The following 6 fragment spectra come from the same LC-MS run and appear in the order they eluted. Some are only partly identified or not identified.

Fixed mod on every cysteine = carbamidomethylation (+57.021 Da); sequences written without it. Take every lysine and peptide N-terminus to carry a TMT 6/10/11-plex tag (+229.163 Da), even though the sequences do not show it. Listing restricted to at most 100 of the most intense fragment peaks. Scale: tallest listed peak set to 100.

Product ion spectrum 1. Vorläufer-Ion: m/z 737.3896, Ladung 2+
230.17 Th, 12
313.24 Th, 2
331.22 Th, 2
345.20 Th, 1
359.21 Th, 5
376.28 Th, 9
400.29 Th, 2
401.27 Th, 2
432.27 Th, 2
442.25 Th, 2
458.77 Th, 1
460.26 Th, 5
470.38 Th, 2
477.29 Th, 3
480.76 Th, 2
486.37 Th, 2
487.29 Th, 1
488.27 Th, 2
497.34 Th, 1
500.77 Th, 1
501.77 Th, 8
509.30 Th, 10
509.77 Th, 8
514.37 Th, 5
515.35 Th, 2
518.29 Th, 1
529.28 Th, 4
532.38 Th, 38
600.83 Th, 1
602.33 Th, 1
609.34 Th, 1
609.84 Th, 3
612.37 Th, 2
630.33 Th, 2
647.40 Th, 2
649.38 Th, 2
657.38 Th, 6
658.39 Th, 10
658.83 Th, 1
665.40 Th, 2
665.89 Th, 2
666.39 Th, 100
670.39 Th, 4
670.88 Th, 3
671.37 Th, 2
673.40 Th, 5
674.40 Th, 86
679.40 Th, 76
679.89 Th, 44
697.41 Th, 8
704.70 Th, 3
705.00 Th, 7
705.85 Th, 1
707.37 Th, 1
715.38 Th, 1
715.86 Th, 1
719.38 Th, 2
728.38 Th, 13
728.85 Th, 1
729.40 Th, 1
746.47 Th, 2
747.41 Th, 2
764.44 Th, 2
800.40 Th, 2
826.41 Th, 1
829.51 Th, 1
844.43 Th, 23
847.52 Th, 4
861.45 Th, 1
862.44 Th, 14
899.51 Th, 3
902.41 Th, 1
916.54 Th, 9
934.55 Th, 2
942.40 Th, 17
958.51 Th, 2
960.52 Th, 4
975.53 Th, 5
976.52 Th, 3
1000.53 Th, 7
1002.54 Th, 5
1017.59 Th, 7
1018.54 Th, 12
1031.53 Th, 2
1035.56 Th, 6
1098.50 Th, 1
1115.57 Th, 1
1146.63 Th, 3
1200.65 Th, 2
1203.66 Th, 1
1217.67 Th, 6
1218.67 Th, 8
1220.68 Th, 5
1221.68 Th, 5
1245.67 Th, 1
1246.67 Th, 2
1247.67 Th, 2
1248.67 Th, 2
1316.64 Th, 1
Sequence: ETS(ph)TVDRK, 95%
Chemical formula: C53[13C]8H107N14[15N]2O23P
Protein: Inner membrane complex protein 1c, putative (PF3D7_1003600, Q8IK01)
Assignments: 376.28: y1 +K, 532.38: y2 +R, 647.40: y3 +D, 746.47: y4 +V, 847.52: y5 +T, 1115.57: y7 +TS(ph), 359.21: b1 +E, 460.26: b2 +T, 942.40: b6, 1098.50: b7 +R, 514.37: y2-H2O, 515.35: y2-NH3, 829.51: y5-H2O, 916.54: y6-H3PO4, 458.77: y6-H3PO4++, 1017.59: y7-H3PO4, 509.30: y7-H3PO4++, 442.25: b2-H2O, 529.28: b3-H3PO4, 630.33: b4-H3PO4, 729.40: b5-H3PO4, 844.43: b6-H3PO4, 1000.53: b7-H3PO4, 500.77: b7-H3PO4++, 331.22: a1, 432.27: a2, 728.38: parent-H2O++, 230.17: tag ion

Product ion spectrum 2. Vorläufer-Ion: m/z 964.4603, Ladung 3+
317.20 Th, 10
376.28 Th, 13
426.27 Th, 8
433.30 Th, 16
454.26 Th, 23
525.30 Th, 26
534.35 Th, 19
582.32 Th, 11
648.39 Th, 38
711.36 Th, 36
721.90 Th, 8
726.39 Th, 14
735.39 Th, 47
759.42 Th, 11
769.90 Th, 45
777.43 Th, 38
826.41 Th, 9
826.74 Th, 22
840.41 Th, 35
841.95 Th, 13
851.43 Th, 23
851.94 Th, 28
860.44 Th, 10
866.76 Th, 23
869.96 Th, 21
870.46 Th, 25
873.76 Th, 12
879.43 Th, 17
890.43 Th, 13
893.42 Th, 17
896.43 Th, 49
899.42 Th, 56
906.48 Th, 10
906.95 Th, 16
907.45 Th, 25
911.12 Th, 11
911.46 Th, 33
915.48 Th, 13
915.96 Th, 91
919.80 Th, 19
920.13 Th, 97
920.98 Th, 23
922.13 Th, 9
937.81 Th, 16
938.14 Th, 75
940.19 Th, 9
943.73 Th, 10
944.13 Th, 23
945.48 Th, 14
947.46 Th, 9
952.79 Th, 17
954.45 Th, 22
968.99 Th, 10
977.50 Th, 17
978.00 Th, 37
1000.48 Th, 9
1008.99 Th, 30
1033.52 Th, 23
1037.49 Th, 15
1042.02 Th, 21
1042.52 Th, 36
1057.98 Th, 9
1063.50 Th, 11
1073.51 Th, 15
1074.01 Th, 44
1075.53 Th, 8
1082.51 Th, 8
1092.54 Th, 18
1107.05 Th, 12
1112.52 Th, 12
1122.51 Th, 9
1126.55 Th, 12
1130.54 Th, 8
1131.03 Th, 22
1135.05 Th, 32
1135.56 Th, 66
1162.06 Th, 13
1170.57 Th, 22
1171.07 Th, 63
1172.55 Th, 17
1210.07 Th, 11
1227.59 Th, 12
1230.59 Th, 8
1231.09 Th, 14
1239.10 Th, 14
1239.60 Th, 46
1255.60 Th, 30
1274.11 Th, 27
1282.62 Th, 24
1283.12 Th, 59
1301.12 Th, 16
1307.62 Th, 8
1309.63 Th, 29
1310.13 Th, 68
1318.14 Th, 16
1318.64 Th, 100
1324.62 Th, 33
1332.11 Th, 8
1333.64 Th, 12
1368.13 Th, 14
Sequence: SHAGEENTGKS(ph)YEGEENTGK, 99%
Chemical formula: C109[13C]12H191N29[15N]3O47P
Protein: Pinin/SDK/MemA domain-containing protein, putative (PF3D7_1314700, Q8IEG8)
Assignments: 376.28: y1 +K, 433.30: y2 +G, 534.35: y3 +T, 648.39: y4 +N, 777.43: y5 +E, 906.48: y6 +E, 1092.54: y8 +EG, 1255.60: y9 +Y, 890.43: y11++ +KS(ph), 317.20: b1 +S, 454.26: b2 +H, 525.30: b3 +A, 582.32: b4 +G, 711.36: b5 +E, 840.41: b6 +E, 954.45: b7 +N, 1112.52: b9 +TG, 735.39: b10++ +K, 1057.98: b15++, 759.42: y5-H2O, 945.48: y7-H2O, 1324.62: y10-H3PO4, 869.96: y12-H3PO4++, 977.50: y14-H3PO4++, 1042.02: y15-H3PO4++, 1135.05: y17-H3PO4++, 1170.57: y18-H3PO4++, 1239.10: y19-H3PO4++, 1037.49: b8-H2O, 726.39: b10-H2O++, 769.90: b11-H3PO4++, 851.43: b12-H3PO4++, 915.96: b13-H3PO4++, 1008.99: b15-H3PO4++, 1073.51: b16-H3PO4++, 1130.54: b17-H3PO4++, 426.27: a2, 851.94: b12-H3PO4++ M+1, 870.46: y12-H3PO4++ M+1, 978.00: y14-H3PO4++ M+1, 1042.52: y15-H3PO4++ M+1, 1135.56: y17-H3PO4++ M+1

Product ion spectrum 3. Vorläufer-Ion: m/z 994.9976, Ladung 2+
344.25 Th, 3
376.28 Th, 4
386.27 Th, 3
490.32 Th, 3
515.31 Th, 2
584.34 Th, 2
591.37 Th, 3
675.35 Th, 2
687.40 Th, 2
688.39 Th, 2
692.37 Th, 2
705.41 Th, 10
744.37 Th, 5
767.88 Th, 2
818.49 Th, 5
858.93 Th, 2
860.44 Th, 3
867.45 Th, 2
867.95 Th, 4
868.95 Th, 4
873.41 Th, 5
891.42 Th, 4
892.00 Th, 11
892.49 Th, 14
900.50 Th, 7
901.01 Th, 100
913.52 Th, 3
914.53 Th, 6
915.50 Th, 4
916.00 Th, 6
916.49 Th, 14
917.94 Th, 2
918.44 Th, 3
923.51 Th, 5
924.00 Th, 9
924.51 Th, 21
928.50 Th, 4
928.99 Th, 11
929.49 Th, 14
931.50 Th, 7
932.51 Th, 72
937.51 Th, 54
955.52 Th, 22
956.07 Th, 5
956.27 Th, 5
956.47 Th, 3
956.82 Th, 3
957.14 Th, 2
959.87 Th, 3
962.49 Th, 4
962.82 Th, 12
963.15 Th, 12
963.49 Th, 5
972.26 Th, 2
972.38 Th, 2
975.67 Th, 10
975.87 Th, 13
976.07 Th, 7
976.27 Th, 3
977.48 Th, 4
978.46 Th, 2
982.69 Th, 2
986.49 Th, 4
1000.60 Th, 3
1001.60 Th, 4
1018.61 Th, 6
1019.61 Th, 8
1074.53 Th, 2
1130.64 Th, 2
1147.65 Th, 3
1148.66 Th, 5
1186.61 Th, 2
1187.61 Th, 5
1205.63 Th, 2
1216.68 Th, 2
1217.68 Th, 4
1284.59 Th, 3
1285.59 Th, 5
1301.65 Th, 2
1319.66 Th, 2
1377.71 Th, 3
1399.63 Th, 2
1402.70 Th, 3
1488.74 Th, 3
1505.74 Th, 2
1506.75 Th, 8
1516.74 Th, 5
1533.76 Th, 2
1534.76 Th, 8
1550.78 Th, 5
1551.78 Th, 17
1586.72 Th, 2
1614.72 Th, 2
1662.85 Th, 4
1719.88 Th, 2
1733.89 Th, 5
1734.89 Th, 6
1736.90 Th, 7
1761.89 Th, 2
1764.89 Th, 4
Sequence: RECS(ph)ESLINTNK, 85%
Chemical formula: C73[13C]8H140N21[15N]2O30PS
Protein: CCR4-NOT transcription complex subunit 1, putative (PF3D7_1103800, Q8IIW4)
Assignments: 376.28: y1 +K, 490.32: y2 +N, 591.37: y3 +T, 705.41: y4 +N, 818.49: y5 +I, 1018.61: y7 +SL, 1147.65: y8 +E, 386.27: b1 +R, 515.31: b2 +E, 675.35: b3 +C, 1284.59: b8, 687.40: y4-H2O, 688.39: y4-NH3, 1000.60: y7-H2O, 1216.68: y9-H3PO4, 1505.74: y11-H3PO4, 744.37: b4-H3PO4, 873.41: b5-H3PO4, 1186.61: b8-H3PO4, 986.49: parent-NH3++

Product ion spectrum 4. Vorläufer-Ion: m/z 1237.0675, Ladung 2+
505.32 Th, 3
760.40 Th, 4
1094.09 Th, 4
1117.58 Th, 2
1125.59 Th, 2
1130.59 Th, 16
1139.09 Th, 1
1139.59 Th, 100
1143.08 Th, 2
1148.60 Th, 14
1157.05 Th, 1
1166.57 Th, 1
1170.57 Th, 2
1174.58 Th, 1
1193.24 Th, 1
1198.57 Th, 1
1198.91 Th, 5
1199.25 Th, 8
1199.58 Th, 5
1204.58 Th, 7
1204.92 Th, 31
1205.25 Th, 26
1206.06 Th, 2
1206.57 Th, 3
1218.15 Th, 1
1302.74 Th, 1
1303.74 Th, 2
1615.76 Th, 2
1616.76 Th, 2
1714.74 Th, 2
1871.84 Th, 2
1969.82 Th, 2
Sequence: INTSDNAKS(ph)CS(ph)GDEK, 60%
Assignments: 505.32: y2 +EK, 760.40: b5, 1302.74: b8 +NAK, 1615.76: y10-H3PO4, 1303.74: b8 M+1, 1616.76: y10-H3PO4 M+1

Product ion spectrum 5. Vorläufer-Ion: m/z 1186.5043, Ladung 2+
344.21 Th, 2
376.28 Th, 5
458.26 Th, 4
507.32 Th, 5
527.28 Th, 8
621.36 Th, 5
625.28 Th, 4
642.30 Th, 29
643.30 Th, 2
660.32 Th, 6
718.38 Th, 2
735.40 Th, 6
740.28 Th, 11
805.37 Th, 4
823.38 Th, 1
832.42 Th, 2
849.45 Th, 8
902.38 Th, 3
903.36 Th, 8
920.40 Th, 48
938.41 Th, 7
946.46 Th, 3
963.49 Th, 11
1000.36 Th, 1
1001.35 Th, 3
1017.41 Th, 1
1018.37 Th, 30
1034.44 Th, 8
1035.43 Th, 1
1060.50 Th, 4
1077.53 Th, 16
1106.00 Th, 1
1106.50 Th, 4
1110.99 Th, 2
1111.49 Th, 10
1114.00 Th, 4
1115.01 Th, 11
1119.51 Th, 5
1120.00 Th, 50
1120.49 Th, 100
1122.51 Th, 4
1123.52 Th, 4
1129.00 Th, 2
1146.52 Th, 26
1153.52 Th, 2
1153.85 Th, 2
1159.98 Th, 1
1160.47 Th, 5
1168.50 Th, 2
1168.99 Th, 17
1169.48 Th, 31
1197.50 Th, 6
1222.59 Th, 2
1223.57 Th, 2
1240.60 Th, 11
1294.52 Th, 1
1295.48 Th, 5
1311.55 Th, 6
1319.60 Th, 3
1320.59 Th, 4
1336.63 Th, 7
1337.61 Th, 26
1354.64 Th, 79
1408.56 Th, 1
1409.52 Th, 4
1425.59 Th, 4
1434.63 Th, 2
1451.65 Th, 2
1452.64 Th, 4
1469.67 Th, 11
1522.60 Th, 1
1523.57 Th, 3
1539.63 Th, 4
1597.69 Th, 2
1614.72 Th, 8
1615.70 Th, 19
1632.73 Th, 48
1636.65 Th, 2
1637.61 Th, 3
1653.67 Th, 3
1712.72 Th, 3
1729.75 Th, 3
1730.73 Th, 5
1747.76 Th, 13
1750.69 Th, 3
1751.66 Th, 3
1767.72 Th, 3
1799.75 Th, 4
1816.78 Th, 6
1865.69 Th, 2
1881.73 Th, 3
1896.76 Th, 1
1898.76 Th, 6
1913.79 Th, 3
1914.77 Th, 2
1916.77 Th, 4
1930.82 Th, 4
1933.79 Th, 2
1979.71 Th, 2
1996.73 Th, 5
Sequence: NNS(ph)DYDNYNNNNNMK, 99%
Chemical formula: C88[13C]8H145N26[15N]2O38PS
Protein: Eukaryotic translation initiation factor 2-alpha kinase PK4 (PK4, C6KTB8)
Assignments: 376.28: y1 +K, 507.32: y2 +M, 621.36: y3 +N, 735.40: y4 +N, 849.45: y5 +N, 963.49: y6 +N, 1077.53: y7 +N, 1240.60: y8 +Y, 1354.64: y9 +N, 1469.67: y10 +D, 1632.73: y11 +Y, 1747.76: y12 +D, 1914.77: y13 +S(ph), 344.21: b1 +N, 458.26: b2 +N, 740.28: b4 +S(ph)D, 1018.37: b6 +YD, 1295.48: b8 +NY, 1409.52: b9 +N, 1523.57: b10 +N, 1637.61: b11 +N, 1751.66: b12 +N, 1865.69: b13 +N, 1996.73: b14 +M, 718.38: y4-NH3, 832.42: y5-NH3, 946.46: y6-NH3, 1060.50: y7-NH3, 1223.57: y8-NH3, 1337.61: y9-NH3, 1451.65: y10-H2O, 1452.64: y10-NH3, 1614.72: y11-H2O, 1615.70: y11-NH3, 1729.75: y12-H2O, 1730.73: y12-NH3, 1816.78: y13-H3PO4, 1896.76: y13-H2O, 1930.82: y14-H3PO4, 527.28: b3-H3PO4, 642.30: b4-H3PO4, 805.37: b5-H3PO4, 920.40: b6-H3PO4, 1000.36: b6-H2O, 1001.35: b6-NH3, 1034.44: b7-H3PO4, 1197.50: b8-H3PO4, 1311.55: b9-H3PO4, 1425.59: b10-H3PO4, 1539.63: b11-H3PO4, 1653.67: b12-H3PO4, 1767.72: b13-H3PO4, 1898.76: b14-H3PO4, 1979.71: b14-NH3

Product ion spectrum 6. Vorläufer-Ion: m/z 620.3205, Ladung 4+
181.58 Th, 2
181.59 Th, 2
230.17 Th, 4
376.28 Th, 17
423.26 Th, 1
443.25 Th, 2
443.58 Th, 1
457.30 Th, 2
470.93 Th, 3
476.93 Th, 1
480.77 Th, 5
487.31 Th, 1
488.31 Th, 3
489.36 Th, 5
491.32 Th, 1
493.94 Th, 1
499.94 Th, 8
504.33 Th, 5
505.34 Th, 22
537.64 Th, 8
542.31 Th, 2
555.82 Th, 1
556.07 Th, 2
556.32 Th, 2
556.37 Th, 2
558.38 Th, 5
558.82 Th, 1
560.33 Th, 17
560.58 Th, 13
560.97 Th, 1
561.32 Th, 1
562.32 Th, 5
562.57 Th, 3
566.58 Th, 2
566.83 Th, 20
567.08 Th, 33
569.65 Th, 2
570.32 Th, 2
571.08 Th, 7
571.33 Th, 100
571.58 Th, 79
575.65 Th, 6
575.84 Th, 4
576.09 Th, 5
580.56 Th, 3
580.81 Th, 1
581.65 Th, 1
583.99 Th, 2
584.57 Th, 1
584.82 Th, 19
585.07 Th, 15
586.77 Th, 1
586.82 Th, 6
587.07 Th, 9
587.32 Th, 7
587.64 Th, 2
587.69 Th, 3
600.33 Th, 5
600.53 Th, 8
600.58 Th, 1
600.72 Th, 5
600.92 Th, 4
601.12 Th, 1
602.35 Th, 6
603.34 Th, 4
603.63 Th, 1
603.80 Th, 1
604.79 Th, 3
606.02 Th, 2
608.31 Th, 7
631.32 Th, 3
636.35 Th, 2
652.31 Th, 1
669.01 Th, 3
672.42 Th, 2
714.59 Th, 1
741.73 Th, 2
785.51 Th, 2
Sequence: EKEDRPNTS(ph)LNS(ph)LK, 70% / EKEDRPNT(ph)SLNS(ph)LK, 20%
Too few site-determining ions to place the modification firmly.
Protein: Protein YOP1, putative (PF3D7_0316700, O77388)
Assignments (best match): 376.28: y1 +K, 489.36: y2 +L, 423.26: b3++ +EKE, 480.77: b4++ +D, 558.82: b5++ +R, 443.25: b7+++ +PN, 476.93: b8+++ +T, 608.31: b11+++ +S(ph)LN, 558.38: y3-H3PO4, 672.42: y4-H3PO4, 785.51: y5-H3PO4, 230.17: tag ion

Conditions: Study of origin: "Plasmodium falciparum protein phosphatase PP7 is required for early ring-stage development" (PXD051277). Origin (species): Plasmodium falciparum 3D7. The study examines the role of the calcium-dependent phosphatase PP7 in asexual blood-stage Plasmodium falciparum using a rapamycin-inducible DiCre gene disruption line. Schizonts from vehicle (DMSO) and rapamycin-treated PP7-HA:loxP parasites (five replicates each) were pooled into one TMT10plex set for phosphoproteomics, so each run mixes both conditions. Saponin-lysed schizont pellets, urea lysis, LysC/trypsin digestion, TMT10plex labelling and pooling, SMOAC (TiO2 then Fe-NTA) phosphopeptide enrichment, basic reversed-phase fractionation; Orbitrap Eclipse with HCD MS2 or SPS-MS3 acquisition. The sample: strain: 3D7 DiCre PP7-HA:loxP; material: schizonts (saponin-lysed parasite pellet); medium: RPMI 1640 with Albumax II in human erythrocytes; extract: SMOAC phosphopeptide enrichment, basic reversed-phase fractionation; tmt channels: vehicle (DMSO) vs rapamycin-induced PP7 disruption, 5 each; fraction: fraction 4. The enzyme used for digestion was trypsin. Run on Orbitrap Eclipse, fragmented with CID.